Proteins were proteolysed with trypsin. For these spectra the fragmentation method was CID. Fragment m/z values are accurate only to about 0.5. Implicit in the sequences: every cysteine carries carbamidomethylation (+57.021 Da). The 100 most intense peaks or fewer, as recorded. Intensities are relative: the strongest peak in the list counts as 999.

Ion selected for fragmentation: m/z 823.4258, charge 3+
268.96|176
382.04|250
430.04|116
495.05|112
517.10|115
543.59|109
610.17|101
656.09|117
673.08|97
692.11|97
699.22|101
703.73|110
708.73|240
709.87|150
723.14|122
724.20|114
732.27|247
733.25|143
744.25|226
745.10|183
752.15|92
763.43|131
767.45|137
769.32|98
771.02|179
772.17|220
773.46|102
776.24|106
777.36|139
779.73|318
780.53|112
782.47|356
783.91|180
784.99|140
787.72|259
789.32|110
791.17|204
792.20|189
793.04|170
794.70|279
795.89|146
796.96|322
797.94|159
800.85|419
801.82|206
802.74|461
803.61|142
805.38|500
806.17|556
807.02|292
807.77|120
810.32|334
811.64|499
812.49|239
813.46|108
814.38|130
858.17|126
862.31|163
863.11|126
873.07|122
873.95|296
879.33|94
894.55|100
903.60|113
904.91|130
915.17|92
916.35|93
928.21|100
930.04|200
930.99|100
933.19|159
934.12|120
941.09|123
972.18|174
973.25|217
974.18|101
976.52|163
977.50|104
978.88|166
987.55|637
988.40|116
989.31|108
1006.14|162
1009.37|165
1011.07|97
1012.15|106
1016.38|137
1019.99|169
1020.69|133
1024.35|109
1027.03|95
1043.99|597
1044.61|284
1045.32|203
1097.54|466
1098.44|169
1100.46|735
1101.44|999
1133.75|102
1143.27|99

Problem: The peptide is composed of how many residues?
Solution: Length: 21 residues.

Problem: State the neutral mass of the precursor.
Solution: (m/z − 1.00728) × 3 = 2467.256 Da.

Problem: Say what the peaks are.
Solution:
- 517.10: y5+
- 930.04: y16++
- 987.55: y17++ +D
- 1043.99: y18++ +I
- 1100.46: y19++ +L
- 779.73: y20+++ +H
- 268.96: b2+ +MH
- 610.17: b5+ +LID
- 810.32: b7+ +IS
- 806.17: b13++
- 976.52: b16++ +LEV
- 1019.99: b17++ +S
- 796.96: b13-H2O++
- 430.04: y4+ or y8++

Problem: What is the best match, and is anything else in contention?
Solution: MHLIDISNKPQWFLEVSPEGK
Match probability: 99%
Lower-ranked matches: nothing close